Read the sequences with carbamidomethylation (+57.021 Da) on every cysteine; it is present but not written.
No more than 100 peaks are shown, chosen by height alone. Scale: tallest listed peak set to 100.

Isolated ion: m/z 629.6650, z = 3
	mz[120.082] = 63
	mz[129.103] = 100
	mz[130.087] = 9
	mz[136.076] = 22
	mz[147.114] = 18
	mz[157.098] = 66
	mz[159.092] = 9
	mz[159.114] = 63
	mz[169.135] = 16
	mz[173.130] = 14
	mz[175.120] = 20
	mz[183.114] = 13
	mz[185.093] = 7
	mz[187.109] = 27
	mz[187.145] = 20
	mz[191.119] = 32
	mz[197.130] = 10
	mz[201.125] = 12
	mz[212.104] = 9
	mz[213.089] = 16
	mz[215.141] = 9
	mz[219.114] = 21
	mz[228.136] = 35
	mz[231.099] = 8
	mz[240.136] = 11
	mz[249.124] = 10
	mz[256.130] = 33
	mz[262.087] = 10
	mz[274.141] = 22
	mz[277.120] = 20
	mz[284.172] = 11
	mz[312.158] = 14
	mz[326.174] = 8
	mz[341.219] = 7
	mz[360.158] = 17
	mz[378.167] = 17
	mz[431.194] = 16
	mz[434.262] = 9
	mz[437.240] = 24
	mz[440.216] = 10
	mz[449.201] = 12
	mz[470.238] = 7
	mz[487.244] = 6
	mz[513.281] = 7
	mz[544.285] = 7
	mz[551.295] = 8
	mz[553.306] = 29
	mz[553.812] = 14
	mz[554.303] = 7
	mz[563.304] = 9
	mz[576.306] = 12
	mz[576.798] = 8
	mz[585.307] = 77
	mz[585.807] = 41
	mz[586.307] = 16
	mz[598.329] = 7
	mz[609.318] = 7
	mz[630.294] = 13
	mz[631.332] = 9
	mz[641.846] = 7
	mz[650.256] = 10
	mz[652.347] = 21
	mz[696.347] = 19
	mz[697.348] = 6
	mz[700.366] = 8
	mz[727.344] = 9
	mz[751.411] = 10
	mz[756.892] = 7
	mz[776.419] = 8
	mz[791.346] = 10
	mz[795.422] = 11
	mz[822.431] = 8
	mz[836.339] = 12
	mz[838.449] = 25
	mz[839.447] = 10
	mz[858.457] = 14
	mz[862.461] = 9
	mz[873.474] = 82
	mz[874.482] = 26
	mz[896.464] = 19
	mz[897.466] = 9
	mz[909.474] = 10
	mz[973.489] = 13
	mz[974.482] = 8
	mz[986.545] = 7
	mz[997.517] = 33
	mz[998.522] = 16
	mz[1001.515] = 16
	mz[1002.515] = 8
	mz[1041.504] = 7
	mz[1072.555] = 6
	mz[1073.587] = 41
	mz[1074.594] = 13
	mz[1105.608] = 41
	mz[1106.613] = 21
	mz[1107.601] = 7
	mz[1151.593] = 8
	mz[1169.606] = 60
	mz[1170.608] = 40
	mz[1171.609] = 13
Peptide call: GVAFETIPVDLM(+15.99)KGEHK
Match probability: 0.99
Lower-ranked matches: -
Chemical formula: C84H135N21O26S | Calculated monoisotopic mass: 1885.9608 Da | Matched intensity: 43% | Source protein: Glutathione S-transferase F9 (GSTF9, O80852) | Position in protein: 24-40 | Protein's organism: Arabidopsis thaliana | Measured neutral mass: 1885.973 Da | Residues the ladder does not order: G1-V2, E5-T6, L11-M12, G14-E15
Peak labels:
Imm-F 120.08
a2 129.10
y1-NH3 130.09
y1 147.11
b2 157.10
b3 228.14
y2 284.17
int(PVD) 312.16
int(FET-H2O) 360.16
int(FET) 378.17
y4 470.24
y8²⁺ 487.24
y10-CH4SO²⁺ 553.31
y10-CH4SO²⁺ iso1 553.81
y10-H2O²⁺ 576.31
y10-NH3²⁺ 576.80
y10²⁺ 585.31
y10²⁺ iso1 585.81
y10²⁺ iso2 586.31
y5 598.33
y11²⁺ 641.85
b7-H2O 700.37
y13²⁺ 756.89
y7 858.46
y8 973.49
y9 1072.56
y10-CH4SO 1105.61
y10-CH4SO iso1 1106.61
y10-H2O 1151.59
y10 1169.61
y10 iso1 1170.61
y10 iso2 1171.61

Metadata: Sample origin: Arabidopsis thaliana. The peptides come from proteins digested with trypsin. Instrument | Q Exactive.